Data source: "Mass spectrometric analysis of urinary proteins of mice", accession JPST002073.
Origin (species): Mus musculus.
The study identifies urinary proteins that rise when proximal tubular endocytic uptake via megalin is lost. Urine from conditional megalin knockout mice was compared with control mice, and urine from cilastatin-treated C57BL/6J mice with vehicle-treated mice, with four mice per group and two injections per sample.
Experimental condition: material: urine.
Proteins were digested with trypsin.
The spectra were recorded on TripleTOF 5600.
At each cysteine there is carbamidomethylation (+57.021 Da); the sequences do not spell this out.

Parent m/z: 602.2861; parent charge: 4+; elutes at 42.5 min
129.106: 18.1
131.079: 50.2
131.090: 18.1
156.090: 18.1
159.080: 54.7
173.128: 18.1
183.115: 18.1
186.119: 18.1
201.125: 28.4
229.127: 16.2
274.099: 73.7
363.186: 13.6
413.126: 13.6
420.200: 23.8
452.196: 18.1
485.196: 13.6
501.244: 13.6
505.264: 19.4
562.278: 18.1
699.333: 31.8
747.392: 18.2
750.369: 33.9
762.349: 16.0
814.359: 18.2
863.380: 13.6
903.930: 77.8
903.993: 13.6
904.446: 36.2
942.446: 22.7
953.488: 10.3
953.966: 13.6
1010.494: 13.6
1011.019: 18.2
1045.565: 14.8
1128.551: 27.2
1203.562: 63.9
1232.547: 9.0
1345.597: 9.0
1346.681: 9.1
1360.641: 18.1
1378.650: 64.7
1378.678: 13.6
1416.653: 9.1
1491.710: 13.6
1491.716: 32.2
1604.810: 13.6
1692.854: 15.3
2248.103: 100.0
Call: SADLNVDSIISYWKDHGAASEK - near certain, 99%
Modified residues: none
Calculated monoisotopic mass: 2405.1499 Da
Precursor error: -14.4 ppm
Source protein: Chitinase-like protein 3 (Chil3, O35744)
Ion assignments: a2 at 131.079 | b3 at 274.099 | y3 at 363.186 | y5 at 505.264 | y6 at 562.278 | y7 at 699.333 | y8 at 814.359 | y16++ at 903.930 | y9 at 942.446 | y17++ at 953.488 | y18++ at 1010.494 | y10 at 1128.551 | y12-H2O at 1360.641 | y12 at 1378.650 | y13 at 1491.716 | y14 at 1604.810 | y20 at 2248.103